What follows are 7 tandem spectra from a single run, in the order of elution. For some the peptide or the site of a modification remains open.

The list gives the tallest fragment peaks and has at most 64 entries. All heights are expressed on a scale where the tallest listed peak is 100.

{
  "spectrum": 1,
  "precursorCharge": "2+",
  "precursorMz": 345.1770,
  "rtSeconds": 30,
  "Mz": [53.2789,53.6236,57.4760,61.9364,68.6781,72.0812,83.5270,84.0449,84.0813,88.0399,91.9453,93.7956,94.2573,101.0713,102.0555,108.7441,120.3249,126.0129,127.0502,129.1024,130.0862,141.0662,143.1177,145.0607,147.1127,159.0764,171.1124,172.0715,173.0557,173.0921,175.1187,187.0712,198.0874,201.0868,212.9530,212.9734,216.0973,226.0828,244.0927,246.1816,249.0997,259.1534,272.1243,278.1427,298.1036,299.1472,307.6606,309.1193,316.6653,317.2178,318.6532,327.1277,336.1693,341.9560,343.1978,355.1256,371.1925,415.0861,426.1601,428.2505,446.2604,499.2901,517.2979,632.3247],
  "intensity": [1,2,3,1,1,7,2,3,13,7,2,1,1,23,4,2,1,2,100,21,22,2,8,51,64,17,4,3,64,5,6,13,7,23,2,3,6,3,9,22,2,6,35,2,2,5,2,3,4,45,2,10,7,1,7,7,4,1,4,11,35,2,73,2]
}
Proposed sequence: GDAEAVK
Reliability: 99%
Modifications: none | Chemical formula: C28H48N8O12 | Protein: Legumain (LGMN, Q95M12) | Residues: 119-125 | Observed mass: 688.339 Da
What each peak is: 72.08 imm. V | 84.04 imm. E-H2O | 84.08 imm. K-NH3 | 88.04 imm. D | 102.06 imm. E | 129.10 y1-H2O | 130.09 y1-NH3 | 143.12 internal AV-CO | 145.06 a2 | 147.11 y1 | 159.08 internal DA-CO | 171.11 internal AV | 173.06 b2 | 173.09 internal AE-CO | 187.07 internal DA | 201.09 internal AE | 216.10 a3 | 226.08 b3-H2O | 244.09 b3 | 246.18 y2 | 259.15 y5²⁺ | 272.12 internal AEA | 307.66 y6-H2O²⁺ | 316.67 y6²⁺ | 317.22 y3 | 336.17 p-H2O²⁺ | 355.13 b4-H2O | 371.19 internal AEAV | 426.16 b5-H2O | 428.25 y4-H2O | 446.26 y4 | 499.29 y5-H2O | 517.30 y5 | 632.32 y6

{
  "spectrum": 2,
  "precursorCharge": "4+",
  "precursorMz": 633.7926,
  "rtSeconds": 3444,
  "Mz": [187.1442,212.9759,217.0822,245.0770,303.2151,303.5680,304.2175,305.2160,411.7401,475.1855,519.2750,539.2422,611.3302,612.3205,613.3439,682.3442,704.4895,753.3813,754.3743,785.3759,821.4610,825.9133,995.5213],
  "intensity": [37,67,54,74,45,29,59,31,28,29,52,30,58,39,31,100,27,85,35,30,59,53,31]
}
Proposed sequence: DEFTNTC[Propionamide]PSDKEVEIAYSDVAK
Reliability: 90%
Modifications: propionamide on C7 | Chemical formula: C108H166N26O42S | Protein: Chloride intracellular channel protein 4 (CLIC4, Q9XSA7) | Residues: 228-249 | Observed mass: 2531.141 Da
What each peak is: 217.08 a2 | 245.08 b2 | 475.19 b4-H2O | 519.28 y5 | 612.32 y11²⁺ | 682.34 y6 | 753.38 y7 | 825.91 y15²⁺ | 995.52 y9

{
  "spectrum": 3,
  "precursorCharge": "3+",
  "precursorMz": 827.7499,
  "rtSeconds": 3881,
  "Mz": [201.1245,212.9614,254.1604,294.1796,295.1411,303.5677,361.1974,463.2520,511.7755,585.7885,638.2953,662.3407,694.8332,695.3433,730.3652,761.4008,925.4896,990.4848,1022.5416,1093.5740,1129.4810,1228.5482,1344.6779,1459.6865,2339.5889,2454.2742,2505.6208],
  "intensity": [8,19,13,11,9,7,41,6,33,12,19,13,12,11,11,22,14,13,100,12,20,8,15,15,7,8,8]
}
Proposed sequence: DPRPPNQAPGC[Propionamide]ALAPPPALADWR
Reliability: 60%
Observed mass: 2480.228 Da
What each peak is: 254.16 internal PR | 361.20 y2 | 463.25 y8²⁺ | 511.78 y9²⁺ | 638.30 b12²⁺ | 694.83 b13²⁺ | 730.37 b14²⁺ | 925.49 y8 | 1022.54 y9 | 1093.57 y10 | 1459.69 b14

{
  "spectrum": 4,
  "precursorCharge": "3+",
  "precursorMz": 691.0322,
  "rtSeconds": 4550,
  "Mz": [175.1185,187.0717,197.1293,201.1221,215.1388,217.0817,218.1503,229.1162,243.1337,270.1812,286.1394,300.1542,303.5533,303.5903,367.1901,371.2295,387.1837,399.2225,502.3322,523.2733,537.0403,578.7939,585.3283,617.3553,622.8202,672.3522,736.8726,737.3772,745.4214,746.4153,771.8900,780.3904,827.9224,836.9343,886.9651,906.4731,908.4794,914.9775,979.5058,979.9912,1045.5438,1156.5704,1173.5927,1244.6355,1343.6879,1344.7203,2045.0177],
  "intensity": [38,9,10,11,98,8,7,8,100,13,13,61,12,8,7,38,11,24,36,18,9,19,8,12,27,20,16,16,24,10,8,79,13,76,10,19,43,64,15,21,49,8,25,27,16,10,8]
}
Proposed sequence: LEGVLSEVAQHYQDTLIR
Reliability: 99%
Modifications: none | Chemical formula: C91H147N25O30 | Protein: Ras GTPase-activating-like protein IQGAP1 (IQGAP1, A0A3Q1MIB0) | Residues: 568-585 | Observed mass: 2070.075 Da
What each peak is: 175.12 y1 | 187.07 internal EG | 201.12 internal LS | 215.14 a2 | 217.08 internal SE | 229.12 internal EV | 243.13 b2 | 270.18 internal GVL | 286.14 internal EGV | 300.15 b3 | 371.23 a4 | 387.18 internal SEVA | 399.22 b4 | 502.33 y4 | 523.27 y8²⁺ | 578.79 y9-NH3²⁺ | 617.36 y5 | 622.82 y10²⁺ | 672.35 y11²⁺ | 736.87 y12²⁺ | 737.38 y12²⁺ M+1 | 745.42 y6 | 780.39 y13²⁺ | 827.92 y14-H2O²⁺ | 836.93 y14²⁺ | 906.47 y16-NH3²⁺ | 908.48 y7 | 914.98 y16²⁺ | 979.51 y17²⁺ | 1045.54 y8 | 1156.57 y9-NH3 | 1173.59 y9 | 1244.64 y10 | 1343.69 y11

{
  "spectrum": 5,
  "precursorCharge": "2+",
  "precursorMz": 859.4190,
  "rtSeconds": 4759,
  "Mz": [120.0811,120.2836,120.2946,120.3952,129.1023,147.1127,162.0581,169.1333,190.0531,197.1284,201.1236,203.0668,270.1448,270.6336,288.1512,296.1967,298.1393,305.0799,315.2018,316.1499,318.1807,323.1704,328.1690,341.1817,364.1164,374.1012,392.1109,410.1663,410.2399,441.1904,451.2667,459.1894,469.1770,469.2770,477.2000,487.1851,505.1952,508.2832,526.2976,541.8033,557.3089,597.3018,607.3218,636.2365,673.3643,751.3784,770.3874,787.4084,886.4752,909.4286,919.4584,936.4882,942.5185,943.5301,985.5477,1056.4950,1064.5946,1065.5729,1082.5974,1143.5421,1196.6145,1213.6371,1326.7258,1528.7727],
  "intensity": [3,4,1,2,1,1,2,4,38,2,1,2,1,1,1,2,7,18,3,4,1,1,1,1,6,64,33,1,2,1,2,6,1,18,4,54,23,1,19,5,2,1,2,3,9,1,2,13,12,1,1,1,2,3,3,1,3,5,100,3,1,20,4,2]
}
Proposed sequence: [Acetyl]-M[Oxidation]DSLMPVVNFGPGPAK
Reliability: 99%
Modifications: acetylation on the N-terminus and oxidation on M1 | Chemical formula: C76H120N18O23S2 | Protein: Phosphoserine aminotransferase (PSAT1, A0A3S5ZPF7) | Residues: 69-84 | Observed mass: 1716.823 Da
What each peak is: 120.08 imm. F | 129.10 y1-H2O | 147.11 y1 | 162.06 a1 | 169.13 internal PV-CO | 190.05 b1 | 197.13 internal PV | 201.12 y2-NH3 | 203.07 internal DS | 296.20 internal PVV | 298.14 internal DSL-H2O | 305.08 b2 | 315.20 y3 | 316.15 internal DSL | 323.17 internal PGPA | 328.17 internal MPV | 364.12 a3 | 374.10 b3-H2O | 392.11 b3 | 410.24 internal PVVN | 469.28 y5 | 477.20 a4 | 487.19 b4-H2O | 505.20 b4 | 526.30 y6 | 541.80 y11²⁺ | 557.31 internal PVVNF | 607.32 y12²⁺ | 636.24 b5 | 673.36 y7 | 770.39 y8-NH3 | 787.41 y8 | 886.48 y9 | 985.55 y10 | 1065.57 y11-NH3 | 1082.60 y11 | 1196.61 y12-NH3 | 1213.64 y12 | 1326.73 y13 | 1528.77 y15

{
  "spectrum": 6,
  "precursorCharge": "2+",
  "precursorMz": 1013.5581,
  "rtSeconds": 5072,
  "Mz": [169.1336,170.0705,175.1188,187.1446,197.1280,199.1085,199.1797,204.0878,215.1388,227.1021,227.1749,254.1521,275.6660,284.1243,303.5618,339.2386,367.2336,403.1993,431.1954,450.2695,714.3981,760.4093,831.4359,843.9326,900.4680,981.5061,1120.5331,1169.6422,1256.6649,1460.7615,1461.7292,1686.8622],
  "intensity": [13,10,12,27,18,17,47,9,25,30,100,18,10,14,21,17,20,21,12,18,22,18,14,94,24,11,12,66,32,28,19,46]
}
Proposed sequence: ILLPEGFSPLQALEELEK
Reliability: 90%
Modifications: none | Chemical formula: C94H152N20O29 | Protein: WD repeat-containing protein 81 (WDR81, A0A3S5ZPK5) | Residues: 722-739 | Observed mass: 2025.102 Da
What each peak is: 199.11 internal PE-CO | 199.18 a2 | 227.10 internal PE | 227.17 b2 | 284.12 internal PEG | 431.20 internal PEGF | 760.41 y6 | 831.44 y7 | 843.93 y15²⁺ | 900.47 y16²⁺ | 1169.64 y10 | 1256.66 y11 | 1460.76 y13 | 1686.86 y15

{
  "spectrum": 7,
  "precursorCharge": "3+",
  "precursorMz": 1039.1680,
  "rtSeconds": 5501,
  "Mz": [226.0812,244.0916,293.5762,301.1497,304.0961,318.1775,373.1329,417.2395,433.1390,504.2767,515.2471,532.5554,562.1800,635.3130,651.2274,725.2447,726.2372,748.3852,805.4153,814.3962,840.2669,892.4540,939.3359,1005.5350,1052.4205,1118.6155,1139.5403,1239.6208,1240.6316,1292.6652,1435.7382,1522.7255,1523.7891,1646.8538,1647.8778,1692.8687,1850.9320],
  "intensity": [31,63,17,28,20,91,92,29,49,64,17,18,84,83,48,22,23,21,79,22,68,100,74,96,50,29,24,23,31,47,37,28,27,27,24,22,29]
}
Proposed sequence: [Acetyl]-M[Oxidation]DEEYDVIVLGTGLTEC[Propionamide]ILSGIMSVNGK
Reliability: 90%
Modifications: acetylation on the N-terminus, oxidation on M1 and propionamide on C17 | Chemical formula: C133H219N31O48S3 | Protein: Rab GDP dissociation inhibitor alpha (GDI1, P21856) | Residues: 1-28 | Observed mass: 3114.482 Da
What each peak is: 301.15 y3-NH3 | 304.10 internal EC[Propionamide] | 318.18 y3 | 417.24 y4 | 504.28 y5 | 635.31 y6 | 726.24 b5 | 805.42 y8 | 892.45 y9 | 1005.54 y10 | 1118.62 y11 | 1292.67 y12 | 1692.87 y16 | 1850.93 y18

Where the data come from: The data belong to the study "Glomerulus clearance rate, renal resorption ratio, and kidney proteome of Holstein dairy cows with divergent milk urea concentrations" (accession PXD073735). Sample source (organism): Bos taurus. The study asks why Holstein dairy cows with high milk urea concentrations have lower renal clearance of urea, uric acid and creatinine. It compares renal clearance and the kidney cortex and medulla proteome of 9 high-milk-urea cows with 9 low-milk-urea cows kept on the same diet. Recorded for this sample: strain: German Holstein; material: kidney cortex and medulla; medium: total mixed ration, 15% crude protein. The sample was digested using trypsin. MS instrument: Q Exactive HF.